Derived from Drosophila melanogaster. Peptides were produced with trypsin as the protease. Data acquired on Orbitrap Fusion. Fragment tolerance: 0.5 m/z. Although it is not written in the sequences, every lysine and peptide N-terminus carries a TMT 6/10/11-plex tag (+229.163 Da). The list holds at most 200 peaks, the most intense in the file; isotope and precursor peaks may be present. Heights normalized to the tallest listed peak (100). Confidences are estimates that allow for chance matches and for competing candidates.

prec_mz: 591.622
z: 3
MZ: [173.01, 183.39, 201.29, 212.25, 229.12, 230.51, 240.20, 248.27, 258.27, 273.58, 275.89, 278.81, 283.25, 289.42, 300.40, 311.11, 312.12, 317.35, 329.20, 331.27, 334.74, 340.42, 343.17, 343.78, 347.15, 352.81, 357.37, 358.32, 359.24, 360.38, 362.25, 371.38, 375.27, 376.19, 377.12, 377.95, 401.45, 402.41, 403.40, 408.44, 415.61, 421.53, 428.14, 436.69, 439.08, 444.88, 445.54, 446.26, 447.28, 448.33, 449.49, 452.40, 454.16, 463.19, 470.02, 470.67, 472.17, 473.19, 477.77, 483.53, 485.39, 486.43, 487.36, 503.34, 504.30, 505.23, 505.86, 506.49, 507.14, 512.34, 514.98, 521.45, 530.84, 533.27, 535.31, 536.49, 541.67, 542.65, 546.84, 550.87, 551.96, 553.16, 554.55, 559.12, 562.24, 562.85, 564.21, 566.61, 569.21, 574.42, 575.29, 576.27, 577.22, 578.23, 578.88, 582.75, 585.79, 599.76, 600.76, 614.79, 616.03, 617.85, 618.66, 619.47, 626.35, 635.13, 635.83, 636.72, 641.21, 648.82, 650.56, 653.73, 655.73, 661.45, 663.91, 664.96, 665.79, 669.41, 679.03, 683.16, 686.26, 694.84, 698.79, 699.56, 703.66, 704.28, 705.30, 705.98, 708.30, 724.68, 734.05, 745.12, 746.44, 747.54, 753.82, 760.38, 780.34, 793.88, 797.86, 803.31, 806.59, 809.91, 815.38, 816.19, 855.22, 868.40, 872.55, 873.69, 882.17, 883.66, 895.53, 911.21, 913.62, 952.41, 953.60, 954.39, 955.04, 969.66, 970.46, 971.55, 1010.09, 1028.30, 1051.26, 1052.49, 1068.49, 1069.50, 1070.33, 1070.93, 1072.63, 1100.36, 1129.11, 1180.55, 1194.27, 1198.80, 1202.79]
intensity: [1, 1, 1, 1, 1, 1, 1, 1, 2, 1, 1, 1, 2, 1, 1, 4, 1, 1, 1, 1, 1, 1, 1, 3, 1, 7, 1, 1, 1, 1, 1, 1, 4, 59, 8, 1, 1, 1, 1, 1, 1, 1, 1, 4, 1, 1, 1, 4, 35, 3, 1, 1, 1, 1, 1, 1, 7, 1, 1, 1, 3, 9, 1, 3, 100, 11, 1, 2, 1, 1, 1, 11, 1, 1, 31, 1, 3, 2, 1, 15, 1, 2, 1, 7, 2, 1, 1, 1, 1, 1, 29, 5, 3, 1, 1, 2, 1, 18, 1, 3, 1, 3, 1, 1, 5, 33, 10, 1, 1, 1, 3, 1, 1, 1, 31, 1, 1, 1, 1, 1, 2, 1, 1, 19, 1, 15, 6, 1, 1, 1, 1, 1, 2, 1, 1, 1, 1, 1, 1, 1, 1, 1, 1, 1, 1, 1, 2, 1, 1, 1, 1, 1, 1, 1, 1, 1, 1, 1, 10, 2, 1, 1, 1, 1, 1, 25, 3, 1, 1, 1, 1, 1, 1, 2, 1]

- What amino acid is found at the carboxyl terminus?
  Lysine, K.

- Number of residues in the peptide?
  The peptide is 13 residues long.

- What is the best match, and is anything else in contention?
  SEGDQS(ph)GVEAGAK [99%]

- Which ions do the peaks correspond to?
  504.30 y3, 376.19 y1, 447.28 y2, 635.13 b10++, 535.31 b8++, 663.91 b11++, 575.29 y4, 1069.50 b8, 699.56 b12++, 599.76 b9++, 550.87 b9-H3PO4++, 704.28 y5, 505.23 y3 13C, 970.46 b7, 635.83 y10++, 486.43 b8-H3PO4++ or y3-H2O, 377.12 y1 13C, 352.81 y5++, 705.30 y5 13C, 576.27 y4 13C, 626.35 b10-H2O++, 446.26 b2, 436.69 b7-H3PO4++, 503.34 b3, 614.79 b11-H3PO4++, 650.56 b12-H3PO4++, 1070.33 b8 13C, 872.55 b7-H3PO4, 873.69 b7-H3PO4 13C

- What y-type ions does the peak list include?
  y1, y2, y3, y4, y5 and y10.

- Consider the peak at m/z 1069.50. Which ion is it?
  You are looking at b8 at m/z 1069.50, which corresponds to the first 8 residues (SEGDQSGV), charge 1+.

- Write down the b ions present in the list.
  b2, b3, b7, b8, b9, b10, b11 and b12.